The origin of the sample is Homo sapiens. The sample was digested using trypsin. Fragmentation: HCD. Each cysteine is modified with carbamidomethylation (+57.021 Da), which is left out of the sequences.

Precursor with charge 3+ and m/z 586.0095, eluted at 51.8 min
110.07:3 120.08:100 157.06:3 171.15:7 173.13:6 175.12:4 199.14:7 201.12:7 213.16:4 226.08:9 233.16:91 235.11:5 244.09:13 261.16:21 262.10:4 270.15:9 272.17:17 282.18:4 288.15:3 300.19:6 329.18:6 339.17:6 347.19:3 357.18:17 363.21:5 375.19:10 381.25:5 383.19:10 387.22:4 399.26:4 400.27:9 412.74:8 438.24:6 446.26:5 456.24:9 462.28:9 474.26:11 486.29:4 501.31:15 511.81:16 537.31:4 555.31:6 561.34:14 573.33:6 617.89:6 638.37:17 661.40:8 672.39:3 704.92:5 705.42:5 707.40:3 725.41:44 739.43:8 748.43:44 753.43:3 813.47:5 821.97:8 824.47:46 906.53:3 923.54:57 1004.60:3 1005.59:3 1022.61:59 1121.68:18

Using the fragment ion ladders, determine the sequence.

At charge 3+, a precursor m/z of 586.0095 gives a neutral mass of 1755.007 Da.

y-ion ladder, read starting at the C-terminus, from H2O plus a proton (19.018):
y1 175.12: +156.10 = R
y2 272.17: +97.05 = P
y3 400.27: +128.10 = K
y4 501.31: +101.04 = T
y5 638.37: +137.06 = H
y6 725.41: +87.04 = S
y7 824.47: +99.06 = V
y8 923.54: +99.07 = V
y9 1022.61: +99.07 = V
y10 1121.68: +99.07 = V
Remaining mass between the last y ion and MH+: 634.33 = an unassigned stretch

These singly charged ions give only part of the sequence: {634.33}VVVVSHTKPR.

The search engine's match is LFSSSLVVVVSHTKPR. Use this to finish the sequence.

634.33 Da is LFSSSL, whose residues add up to 634.333.
Calculated mass 1755.004 Da; observed 1755.007 Da.

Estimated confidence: secure
Fragment assignments:
110.07 → H immonium
120.08 → F immonium
171.15 → int(VV-CO)
173.13 → int(SL-CO)
175.12 → y(1)
199.14 → int(VV)
201.12 → int(SL)
213.16 → int(LV)
233.16 → a(2)
235.11 → int(FS)
244.09 → int(SSS-H2O)
261.16 → b(2)
262.10 → int(SSS)
270.15 → int(SSL-H2O)
272.17 → y(2)
282.18 → int(SLV-H2O)
288.15 → int(SSL)
300.19 → int(SLV)
363.21 → y(6)^2
375.19 → int(SSSL)
387.22 → int(SSLV)
399.26 → int(SLVV)
400.27 → y(3)
412.74 → y(7)^2
462.28 → y(8)^2
501.31 → y(4)
511.81 → y(9)^2
561.34 → y(10)^2
617.89 → y(11)^2
638.37 → y(5)
661.40 → y(12)^2
704.92 → y(13)^2
705.42 → y(13)^2 13C
707.40 → y(6)-H2O
725.41 → y(6)
739.43 → y(14)-H2O^2
748.43 → y(14)^2
821.97 → y(15)^2
824.47 → y(7)
923.54 → y(8)
1004.60 → y(9)-H2O
1005.59 → y(9)-NH3
1022.61 → y(9)
1121.68 → y(10)